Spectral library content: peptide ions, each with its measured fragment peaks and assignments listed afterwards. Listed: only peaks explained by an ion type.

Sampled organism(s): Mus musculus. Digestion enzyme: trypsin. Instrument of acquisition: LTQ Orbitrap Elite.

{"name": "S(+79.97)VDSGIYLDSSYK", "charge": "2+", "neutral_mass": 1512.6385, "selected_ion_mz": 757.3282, "mz": [129.102, 130.087, 136.076, 147.113, 169.098, 260.088, 284.124, 371.156, 397.209, 428.179, 484.240, 599.270, 712.353, 875.417, 988.499, 1045.522, 1132.552, 1247.581], "intensity": [132, 97, 158, 171, 145, 92, 635, 124, 136, 240, 328, 166, 322, 1000, 317, 295, 394, 491], "label": ["y1-H2O", "y1-NH3", "Y immonium", "y1", "b2-H3PO4", "internal DSG", "b3-H3PO4", "b4-H3PO4", "y3", "b5-H3PO4", "y4", "y5", "y6", "y7", "y8", "y9", "y10", "y11"]}
Confidence: confident

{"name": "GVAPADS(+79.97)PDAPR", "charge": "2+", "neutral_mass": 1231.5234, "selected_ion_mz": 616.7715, "mz": [129.103, 141.102, 157.097, 169.097, 175.119, 228.135, 240.134, 272.172, 284.124, 312.659, 343.209, 454.218, 458.238, 489.737, 503.206, 538.724, 555.289, 624.310, 663.202, 722.288, 739.337, 810.375, 837.315, 907.427, 908.352, 978.467, 1005.405], "intensity": [303, 111, 256, 131, 76, 70, 31, 156, 126, 59, 306, 347, 49, 46, 1000, 249, 264, 113, 54, 46, 187, 159, 77, 213, 117, 34, 173], "label": ["a2", "internal AP-CO", "b2", "internal AP", "y1", "b3", "internal APA", "y2", "internal PAD", "y6-H3PO4++", "y3", "y9-H3PO4++", "y4", "y10-H3PO4++", "y9++", "y10++", "y5", "y6-H3PO4", "internal PADS(+79.97)PD", "y6", "y7-H3PO4", "y8-H3PO4", "y7", "y9-H3PO4", "y8", "y10-H3PO4", "y9"]}
Confidence: confident

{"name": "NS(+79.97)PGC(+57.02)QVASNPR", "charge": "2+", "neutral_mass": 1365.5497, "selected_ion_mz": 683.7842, "mz": [112.087, 175.119, 272.172, 386.215, 466.224, 473.247, 543.262, 544.284, 634.794, 643.352, 754.384, 771.411, 931.442, 988.464, 1085.517], "intensity": [67, 348, 301, 104, 111, 186, 835, 444, 1000, 266, 121, 444, 277, 216, 195], "label": ["R-NH3 immonium", "y1", "y2", "y3", "y8++", "y4", "y10++", "y5", "parent-H3PO4++", "y6", "y7-NH3", "y7", "y8", "y9", "y10"]}
Confidence: confident

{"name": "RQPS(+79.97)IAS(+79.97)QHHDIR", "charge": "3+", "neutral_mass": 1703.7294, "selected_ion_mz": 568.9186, "mz": [110.072, 157.109, 175.119, 270.648, 285.167, 288.203, 394.694, 403.231, 451.242, 536.259, 540.290, 660.286, 677.349], "intensity": [207, 66, 225, 77, 140, 878, 63, 93, 44, 1000, 148, 261, 63], "label": ["H immonium", "y1-H2O", "y1", "y4++", "b2", "y2", "y6-NH3++", "y3", "b4-H3PO4", "parent-H3PO4+++", "y4", "b11-H3PO4++", "y5"]}
Confidence: confident